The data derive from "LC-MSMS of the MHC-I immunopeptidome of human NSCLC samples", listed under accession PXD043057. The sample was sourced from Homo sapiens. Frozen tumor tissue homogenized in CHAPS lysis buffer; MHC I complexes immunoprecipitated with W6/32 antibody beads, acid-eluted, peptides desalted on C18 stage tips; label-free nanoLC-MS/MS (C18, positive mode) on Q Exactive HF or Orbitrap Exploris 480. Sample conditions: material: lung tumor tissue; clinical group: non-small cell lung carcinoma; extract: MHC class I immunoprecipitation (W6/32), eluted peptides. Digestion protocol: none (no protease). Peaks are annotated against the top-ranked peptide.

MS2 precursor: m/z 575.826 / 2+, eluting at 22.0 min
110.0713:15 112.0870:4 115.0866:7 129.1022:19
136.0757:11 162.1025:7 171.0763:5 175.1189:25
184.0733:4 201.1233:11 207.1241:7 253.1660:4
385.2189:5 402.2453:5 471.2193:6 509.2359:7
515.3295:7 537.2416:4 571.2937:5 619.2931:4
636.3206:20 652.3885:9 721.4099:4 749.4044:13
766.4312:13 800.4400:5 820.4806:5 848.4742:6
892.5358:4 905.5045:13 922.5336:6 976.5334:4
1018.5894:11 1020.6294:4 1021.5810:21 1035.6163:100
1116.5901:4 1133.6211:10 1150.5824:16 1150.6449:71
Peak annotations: 175.1189 -> y(1)+ | 402.2453 -> y(3)+ | 515.3295 -> y(4)+ | 652.3885 -> y(5)+ | 766.4312 -> y(6)+ | 922.5336 -> y(7)+ | 1035.6163 -> y(8)+ | 385.2189 -> b(3)+ | 636.3206 -> b(5)+ | 749.4044 -> b(6)+ | 848.4742 -> b(7)+ | 976.5334 -> b(8)+ | 905.5045 -> y(7)-NH3+ | 1018.5894 -> y(8)-NH3+ | 619.2931 -> b(5)-NH3+ | 201.1233 -> a(2)+ | 721.4099 -> a(6)+ | 820.4806 -> a(7)+ | 1150.6449 -> parent+ | 110.0713 -> Imm-H | 112.0870 -> Imm-R-NH3
Sequence: DIRNHIVQR (prob. 99%)
Modifications: none
Theoretical neutral mass: 1149.6367 Da
Intensity explained: 70%
Backbone bonds with an ion: 8 of 8
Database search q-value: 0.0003
From protein: Zinc finger protein 669 (ZNF669, Q96BR6)
Protein's organism: Homo sapiens
Precursor neutral mass: 1149.637 Da
Stretches of unproven order: none